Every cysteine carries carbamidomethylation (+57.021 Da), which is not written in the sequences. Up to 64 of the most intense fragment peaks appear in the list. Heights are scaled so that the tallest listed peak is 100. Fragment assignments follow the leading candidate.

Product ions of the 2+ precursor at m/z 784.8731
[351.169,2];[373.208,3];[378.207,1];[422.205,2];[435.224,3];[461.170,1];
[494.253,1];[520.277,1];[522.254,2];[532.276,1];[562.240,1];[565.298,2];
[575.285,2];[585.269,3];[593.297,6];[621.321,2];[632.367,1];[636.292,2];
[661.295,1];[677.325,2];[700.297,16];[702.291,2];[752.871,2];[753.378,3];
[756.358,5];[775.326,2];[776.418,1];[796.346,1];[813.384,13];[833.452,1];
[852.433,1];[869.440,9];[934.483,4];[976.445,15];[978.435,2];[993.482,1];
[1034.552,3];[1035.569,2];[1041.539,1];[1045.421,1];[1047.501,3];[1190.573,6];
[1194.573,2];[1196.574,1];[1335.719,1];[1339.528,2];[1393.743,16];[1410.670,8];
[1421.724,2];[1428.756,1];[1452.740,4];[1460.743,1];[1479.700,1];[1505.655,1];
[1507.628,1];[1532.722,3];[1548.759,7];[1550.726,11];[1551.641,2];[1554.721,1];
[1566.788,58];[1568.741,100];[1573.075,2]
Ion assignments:
422.21  y3 +M[+15.9949]QK
585.27  y4 +Y
700.30  y5 +D
813.38  y6 +L
976.45  y7 +Y
1190.57  y8 +K[+86.0368]
677.33  y9^2 +Y
1410.67  y10 +G
593.30  b5
756.36  b6 +Y
869.44  b7 +L
435.22  b7^2
796.35  y6-NH3
1479.70  y11-H2O
575.29  b5-H2O
565.30  a5
752.87  parent-CH4SO^2
1568.74  parent
522.25  internal-SGYK[+86.0368]
753.38  parent-CH4SO^2+i
Rank 1: ASGYK[+86.0368]YLDYM[+15.9949]QK
Estimated confidence: 90%
Other possibilities: none found
Modified residues: hydroxyisobutyrylation on K5 and oxidation on M10 | Formula: C71H105N15O23S | Calculated monoisotopic mass: 1567.7228 Da | From protein: Serine beta-lactamase-like protein LACTB, mitochondrial (Lactb, Q9EP89) | Protein positions: 342-353 | Species: Mus musculus | Precursor neutral mass: 1567.732 Da

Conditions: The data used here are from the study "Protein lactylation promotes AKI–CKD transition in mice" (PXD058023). The sample derives from Mus musculus. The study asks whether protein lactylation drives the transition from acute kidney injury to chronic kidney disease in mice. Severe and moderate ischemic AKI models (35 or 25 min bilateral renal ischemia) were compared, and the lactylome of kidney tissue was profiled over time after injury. Recorded for this sample: material: kidney. The peptides come from proteins digested with trypsin. Acquisition instrument: timsTOF Pro. Processing: isotope clusters collapsed and converted to charge 1; other peaks left as measured.